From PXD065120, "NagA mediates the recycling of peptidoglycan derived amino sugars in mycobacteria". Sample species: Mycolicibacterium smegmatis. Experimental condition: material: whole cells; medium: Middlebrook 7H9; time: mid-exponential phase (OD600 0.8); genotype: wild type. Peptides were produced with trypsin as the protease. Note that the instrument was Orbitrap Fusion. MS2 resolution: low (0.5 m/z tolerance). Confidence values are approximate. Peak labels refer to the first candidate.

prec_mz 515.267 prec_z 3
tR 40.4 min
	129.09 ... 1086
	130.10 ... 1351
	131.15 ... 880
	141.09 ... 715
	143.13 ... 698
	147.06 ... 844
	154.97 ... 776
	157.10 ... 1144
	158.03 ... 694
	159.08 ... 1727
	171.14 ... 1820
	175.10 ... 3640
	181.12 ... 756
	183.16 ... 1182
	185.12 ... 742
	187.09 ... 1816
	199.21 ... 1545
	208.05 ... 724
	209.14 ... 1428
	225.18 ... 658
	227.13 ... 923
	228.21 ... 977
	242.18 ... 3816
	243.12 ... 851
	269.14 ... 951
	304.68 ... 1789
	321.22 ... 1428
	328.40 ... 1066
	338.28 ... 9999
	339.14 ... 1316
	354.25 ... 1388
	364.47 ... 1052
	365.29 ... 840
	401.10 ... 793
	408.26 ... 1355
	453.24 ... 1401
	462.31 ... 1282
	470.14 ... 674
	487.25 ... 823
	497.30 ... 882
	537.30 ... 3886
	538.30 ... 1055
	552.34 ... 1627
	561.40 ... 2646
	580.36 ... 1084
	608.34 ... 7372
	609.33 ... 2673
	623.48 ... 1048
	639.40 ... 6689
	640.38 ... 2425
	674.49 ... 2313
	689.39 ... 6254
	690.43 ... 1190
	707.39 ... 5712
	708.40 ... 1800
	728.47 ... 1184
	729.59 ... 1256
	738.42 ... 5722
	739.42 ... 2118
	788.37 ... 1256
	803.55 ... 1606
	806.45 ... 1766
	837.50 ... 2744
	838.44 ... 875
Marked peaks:
ion	m/z
y2	338.28
b7	608.34
y5	639.40
b8-18	689.39
y6	738.42
b8	707.39
b6	537.30
y1	175.10
y7	837.50
b7 iso1	609.33
y5 iso1	640.38
y6 iso1	739.42
b8 iso1	708.40
b7(2+)	304.68
b9	806.45
y4	552.34
b2	209.14
y2-17	321.22
y3	453.24
b8(2+)	354.25
b5	408.26
b8-18 iso1	690.43
b6 iso1	538.30
b6(2+)	269.14
y3(2+)	227.13
y7 iso1	838.44
a2	181.12
Call: HAAGAEAVVVSVDYR
Assignment confidence: 99%
PTMs: none
Formula: C67H106N20O22
Monoisotopic mass: 1542.7791 Da
Matched intensity: 64%
Cleavages seen: 11 of 14
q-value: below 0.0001
Order not shown by the fragments: H1-A2, A3-A5